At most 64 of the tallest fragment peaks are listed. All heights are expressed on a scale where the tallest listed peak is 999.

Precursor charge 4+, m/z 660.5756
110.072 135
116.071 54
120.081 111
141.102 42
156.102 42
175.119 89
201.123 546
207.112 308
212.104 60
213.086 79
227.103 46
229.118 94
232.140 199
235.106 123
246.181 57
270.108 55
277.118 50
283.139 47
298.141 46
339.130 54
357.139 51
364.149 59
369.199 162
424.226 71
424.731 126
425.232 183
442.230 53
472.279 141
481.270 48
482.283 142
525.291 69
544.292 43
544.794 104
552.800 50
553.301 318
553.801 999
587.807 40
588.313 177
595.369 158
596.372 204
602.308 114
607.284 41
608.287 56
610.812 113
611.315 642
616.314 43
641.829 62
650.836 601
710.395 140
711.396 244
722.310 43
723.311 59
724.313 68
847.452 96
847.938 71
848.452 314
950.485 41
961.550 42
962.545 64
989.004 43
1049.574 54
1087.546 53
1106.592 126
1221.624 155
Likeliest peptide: DISFEAPNAPH[Carbamidomethyl]VFQKDWQPEVK - 20%; alternatively DISFEAPNAPHVFQK[Carbamidomethyl]DWQPEVK - 15%
Localization is not certain.
Assignments for the first candidate:
mz,ion
110.072,imm H
120.081,imm F
201.123,a2
229.118,b2
246.181,y2
298.141,b3-H2O
472.279,y4
847.938,y13(2+)
989.004,y16(2+)

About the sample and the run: The proteins were cleaved with trypsin. Precursors were fragmented using HCD; instrument: Q Exactive HF.